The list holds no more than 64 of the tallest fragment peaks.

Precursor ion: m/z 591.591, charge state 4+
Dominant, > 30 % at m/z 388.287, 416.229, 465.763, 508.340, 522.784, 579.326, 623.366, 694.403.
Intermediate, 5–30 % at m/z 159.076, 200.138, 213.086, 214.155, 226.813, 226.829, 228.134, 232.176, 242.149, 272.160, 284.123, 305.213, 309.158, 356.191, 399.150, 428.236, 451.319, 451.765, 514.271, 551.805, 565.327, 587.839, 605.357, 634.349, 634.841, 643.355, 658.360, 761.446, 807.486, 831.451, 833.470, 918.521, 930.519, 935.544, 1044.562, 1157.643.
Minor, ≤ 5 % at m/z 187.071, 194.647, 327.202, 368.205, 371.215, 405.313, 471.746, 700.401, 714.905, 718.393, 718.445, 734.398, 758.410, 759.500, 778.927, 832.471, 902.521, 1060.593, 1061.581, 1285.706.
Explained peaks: 623.366 -> y3, 508.340 -> y2, 694.403 -> y4, 451.319 -> y1, 807.486 -> y5, 831.451 -> int. PDADK[TMTpro], 930.519 -> int. PDADK[TMTpro]V, 399.150 -> int. PDAD, 658.360 -> b10^2, 305.213 -> intact tag, 551.805 -> b8^2, 159.076 -> b2, 272.160 -> b3, 605.357 -> y3-H2O, 284.123 -> int. PDA, 356.191 -> int. NIQ, 935.544 -> y6, 918.521 -> y6-NH3, 761.446 -> int. DK[TMTpro]VN, 714.905 -> b11^2, 327.202 -> int. VNI, 734.398 -> int. DADK[TMTpro], 759.500 -> int. K[TMTpro]VNI, 778.927 -> b12^2
Ranking: {"TGIPDADK[TMTpro]VNIQIADGK[TMTpro]": "very high"}
Mods: a TMTpro tag on K8 and a TMTpro tag on K17
Formula: C91[13C]14H177N23[15N]4O33
Matched intensity: 49%
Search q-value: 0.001
Residues the ladder does not order: T1-G2, P4-K8, V9-N10

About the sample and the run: Digestion of the proteins employed trypsin. Data acquired on Orbitrap Fusion Lumos.